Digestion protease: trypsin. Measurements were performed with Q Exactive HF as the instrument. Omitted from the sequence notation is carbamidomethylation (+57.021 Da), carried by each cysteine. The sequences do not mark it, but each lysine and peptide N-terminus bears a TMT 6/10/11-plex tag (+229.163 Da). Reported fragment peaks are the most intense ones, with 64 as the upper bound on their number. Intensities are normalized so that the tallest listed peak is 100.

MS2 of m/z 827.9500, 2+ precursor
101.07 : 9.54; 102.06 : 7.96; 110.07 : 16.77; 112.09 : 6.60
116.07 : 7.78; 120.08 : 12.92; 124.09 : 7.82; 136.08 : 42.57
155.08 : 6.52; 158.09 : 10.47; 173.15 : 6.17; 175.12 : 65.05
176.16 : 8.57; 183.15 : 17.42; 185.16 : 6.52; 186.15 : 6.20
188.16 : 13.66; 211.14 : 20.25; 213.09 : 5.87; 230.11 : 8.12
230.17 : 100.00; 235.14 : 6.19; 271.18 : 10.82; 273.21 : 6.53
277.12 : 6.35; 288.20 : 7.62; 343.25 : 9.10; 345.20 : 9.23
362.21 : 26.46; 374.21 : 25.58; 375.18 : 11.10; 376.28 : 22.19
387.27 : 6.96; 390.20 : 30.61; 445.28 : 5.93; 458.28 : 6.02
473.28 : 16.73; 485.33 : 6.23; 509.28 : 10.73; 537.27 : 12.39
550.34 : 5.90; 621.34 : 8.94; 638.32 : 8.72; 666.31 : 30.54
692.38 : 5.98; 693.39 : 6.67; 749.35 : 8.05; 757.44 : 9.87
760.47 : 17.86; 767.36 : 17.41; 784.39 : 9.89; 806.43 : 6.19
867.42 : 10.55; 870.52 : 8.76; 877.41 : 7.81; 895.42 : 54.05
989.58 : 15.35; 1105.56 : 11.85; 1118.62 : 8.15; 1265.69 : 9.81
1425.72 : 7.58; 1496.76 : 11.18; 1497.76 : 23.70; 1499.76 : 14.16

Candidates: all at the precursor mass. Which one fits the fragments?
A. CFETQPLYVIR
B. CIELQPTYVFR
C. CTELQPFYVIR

Selected: A, CFETQPLYVIR. Totals of matched b and y ions: 14 for A, 3 for B and 7 for C.

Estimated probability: 99%
Fragment ions: 175.12 [y1], 288.20 [y2], 387.27 [y3], 550.34 [y4], 760.47 [y6], 989.58 [y8], 1118.62 [y9], 1265.69 [y10], 390.20 [b1], 537.27 [b2], 666.31 [b3], 767.36 [b4], 895.42 [b5], 1105.56 [b7], 158.09 [y1-NH3], 271.18 [y2-NH3], 749.35 [b4-H2O], 877.41 [b5-H2O], 362.21 [a1], 509.28 [a2], 638.32 [a3], 867.42 [a5], 183.15 [int PL-CO], 211.14 [int PL], 230.11 [int TQ], 277.12 [int FE], 374.21 [int PLY], 473.28 [int PLYV], 101.07 [imm Q], 102.06 [imm E], 112.09 [imm R-NH3], 120.08 [imm F], 136.08 [imm Y], 230.17 [tag ion]